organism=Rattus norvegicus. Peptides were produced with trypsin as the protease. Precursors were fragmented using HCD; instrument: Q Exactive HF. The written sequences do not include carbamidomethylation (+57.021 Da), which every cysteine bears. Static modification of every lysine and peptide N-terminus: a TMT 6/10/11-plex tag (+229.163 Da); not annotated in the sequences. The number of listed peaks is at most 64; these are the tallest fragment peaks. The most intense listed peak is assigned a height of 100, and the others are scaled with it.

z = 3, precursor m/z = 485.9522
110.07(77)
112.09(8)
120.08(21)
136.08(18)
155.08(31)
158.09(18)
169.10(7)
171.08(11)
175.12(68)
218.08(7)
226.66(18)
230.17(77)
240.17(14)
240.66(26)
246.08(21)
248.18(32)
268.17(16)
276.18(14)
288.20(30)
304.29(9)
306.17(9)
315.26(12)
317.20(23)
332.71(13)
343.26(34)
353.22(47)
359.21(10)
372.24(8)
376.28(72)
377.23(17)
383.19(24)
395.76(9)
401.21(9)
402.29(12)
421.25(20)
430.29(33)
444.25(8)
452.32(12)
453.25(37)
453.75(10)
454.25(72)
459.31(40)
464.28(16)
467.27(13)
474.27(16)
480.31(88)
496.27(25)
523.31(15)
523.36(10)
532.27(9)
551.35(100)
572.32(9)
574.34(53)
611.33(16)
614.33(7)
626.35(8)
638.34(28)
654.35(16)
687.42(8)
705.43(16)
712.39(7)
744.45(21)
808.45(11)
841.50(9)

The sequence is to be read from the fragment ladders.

The precursor, m/z 485.9522 with charge state 3+, has neutral mass 1454.835 Da.

y ladder, read from the C-terminal end, beginning with water plus a proton (19.018):
y1 376.28: +357.26 = K(+229.16)
y2 523.31: +147.03 = M(+15.99)
y3 638.34: +115.03 = D
y5 808.45: +170.11 = a gap that may be A + V, or G + L/I (this step gives no order)
Interval from the last y ion to the full peptide (MH+): 647.39 = an unassigned stretch

b ions read from the N-terminal end; the starting point is a proton (1.007):
b1 343.26: +342.25 = L/I with the terminal +229.16
b2 480.31: +137.05 = H
b3 551.35: +71.04 = A
b5 705.43: +154.08 = a gap that may be G + P (this step gives no order)

The complement of y 808.45 lies 97.05 from b 551.35: P
The complement of y 808.45 lies 57.03 from b 705.43: G
The complement of y 638.34 lies 113.08 from b 705.43: L/I

The assignment is LHAPGLDM(ox)K, and calculation gives its mass as 1454.832 Da. The mass differences alone cannot distinguish L from I.

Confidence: high, 99%
Assigned peaks: {"551.35": "b3", "480.31": "b2", "110.07": "immonium H", "230.17": "intact tag", "376.28": "y1", "574.34": "y3-CH4SO", "353.22": "b5++", "459.31": "y2-CH4SO", "453.25": "y6++", "343.26": "b1", "155.08": "internal PG", "638.34": "y3", "240.66": "b2++", "383.19": "internal PGLD", "744.45": "y5-CH4SO", "421.25": "y6-CH4SO++", "268.17": "internal PGL", "705.43": "b5", "523.31": "y2", "276.18": "b3++", "467.27": "b7++", "315.26": "a1", "452.32": "a2", "808.45": "y5", "841.50": "y6-CH4SO", "687.42": "b5-H2O", "444.25": "y6-H2O++", "169.10": "internal AP"}